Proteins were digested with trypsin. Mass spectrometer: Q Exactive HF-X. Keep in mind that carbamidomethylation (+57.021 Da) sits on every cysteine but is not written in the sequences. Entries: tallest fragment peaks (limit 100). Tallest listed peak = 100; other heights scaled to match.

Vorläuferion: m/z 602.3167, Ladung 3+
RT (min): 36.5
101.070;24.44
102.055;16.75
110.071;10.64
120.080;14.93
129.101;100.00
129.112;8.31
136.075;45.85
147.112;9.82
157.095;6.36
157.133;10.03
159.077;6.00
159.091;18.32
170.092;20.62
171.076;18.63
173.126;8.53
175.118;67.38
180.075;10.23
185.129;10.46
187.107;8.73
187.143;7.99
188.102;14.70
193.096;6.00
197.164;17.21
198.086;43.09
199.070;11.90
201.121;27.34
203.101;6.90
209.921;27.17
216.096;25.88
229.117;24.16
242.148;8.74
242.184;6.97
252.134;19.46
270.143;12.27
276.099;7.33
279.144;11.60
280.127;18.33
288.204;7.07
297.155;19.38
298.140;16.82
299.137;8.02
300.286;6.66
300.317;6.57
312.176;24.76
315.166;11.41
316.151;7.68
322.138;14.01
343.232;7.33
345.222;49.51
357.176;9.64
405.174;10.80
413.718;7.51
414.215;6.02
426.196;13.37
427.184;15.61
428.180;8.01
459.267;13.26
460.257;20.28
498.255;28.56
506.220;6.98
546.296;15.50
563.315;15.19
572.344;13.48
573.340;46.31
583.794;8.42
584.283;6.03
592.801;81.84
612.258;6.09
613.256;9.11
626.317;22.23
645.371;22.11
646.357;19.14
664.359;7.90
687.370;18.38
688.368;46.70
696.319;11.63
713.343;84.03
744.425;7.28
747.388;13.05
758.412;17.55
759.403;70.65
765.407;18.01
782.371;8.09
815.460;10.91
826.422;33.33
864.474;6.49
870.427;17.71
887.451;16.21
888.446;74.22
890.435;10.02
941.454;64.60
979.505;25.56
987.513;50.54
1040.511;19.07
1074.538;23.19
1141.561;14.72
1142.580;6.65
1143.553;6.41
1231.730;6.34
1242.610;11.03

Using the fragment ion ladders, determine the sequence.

Precursor m/z 602.3167 at 3+ works out to 1803.928 Da neutral mass.

The y series is read from the C-terminus and starts from water plus a proton (19.018):
y1 175.118: +156.100 = R
y2 312.176: +137.058 = H
y3 498.255: +186.079 = W
y4 626.317: +128.062 = Q
y5 713.343: +87.026 = S
y6 826.422: +113.079 = L/I
y7 941.454: +115.032 = D
y8 1040.511: +99.057 = V
y9 1141.561: +101.050 = T
y10 1242.610: +101.049 = T
The gap from the last y ion to the whole peptide (MH+) is 562.33, which corresponds to an unassigned stretch

b ions read from the N-terminal end; the starting point is a proton (1.007):
b2 242.184: +241.177 = a gap that could be K + L/I
b3 343.232: +101.048 = T
b5 563.315: +220.083 = a gap that could be G + Y
b6 664.359: +101.044 = T
b7 765.407: +101.048 = T
b8 864.474: +99.067 = V
b9 979.505: +115.031 = D

Combined: [gap 241.177]T[gap 220.083]TTVDLSQWHR. These steps give only the mass of each gap. Read L as L or I.

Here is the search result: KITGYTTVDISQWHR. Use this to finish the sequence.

The gap of 241.177 is KI, calculated 241.179.
The gap of 220.083 is GY, calculated 220.085.
The peptide's calculated mass is 1803.927 Da.

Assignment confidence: confident
Assigned peaks:
ion	m/z
Q immonium	101.070
H immonium	110.071
R immonium	129.112
Y immonium	136.075
W immonium	159.091
y1+	175.118
b2+	242.184
internal TVD-H2O	298.140
y2+	312.176
internal TVD	316.151
internal TGY	322.138
b3+	343.232
y5++	357.176
y6++	413.718
y3+	498.255
b5-NH3+	546.296
b5+	563.315
y4+	626.317
b6-H2O+	646.357
b6+	664.359
y5-NH3+	696.319
y5+	713.343
b13++	747.388
b7+	765.407
y13++	782.371
y6+	826.422
b8+	864.474
y7+	941.454
b9+	979.505
y8+	1040.511
y9+	1141.561
y10+	1242.610